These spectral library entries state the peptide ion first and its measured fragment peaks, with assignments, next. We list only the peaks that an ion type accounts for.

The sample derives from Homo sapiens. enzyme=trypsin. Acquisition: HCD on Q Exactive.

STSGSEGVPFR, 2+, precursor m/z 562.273
120.081;57 immonium F,
161.092;29 a2,
171.076;53 b2-H2O,
175.119;62 y1,
189.086;66 b2,
402.214;23 y3-NH3,
419.239;76 y3,
575.329;59 y5,
704.365;17 y6,
848.420;28 y8,
935.465;100 y9
Confidence in the match: 99%

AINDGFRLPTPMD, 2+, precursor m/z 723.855
104.053;5 immonium M,
120.081;19 immonium F,
157.133;100 a2,
185.128;37 b2,
200.139;5 IN-CO internal,
201.105;40 PM-CO internal,
228.134;7 IN internal,
229.100;48 PM internal,
265.085;16 y2,
362.137;77 y3,
774.386;18 b7,
887.460;7 b8,
1033.501;22 y9,
1067.545;5 b10-H2O,
1068.537;5 b10-NH3,
1085.575;37 b10,
1148.530;19 y10,
1262.591;28 y11
Confidence in the match: 99%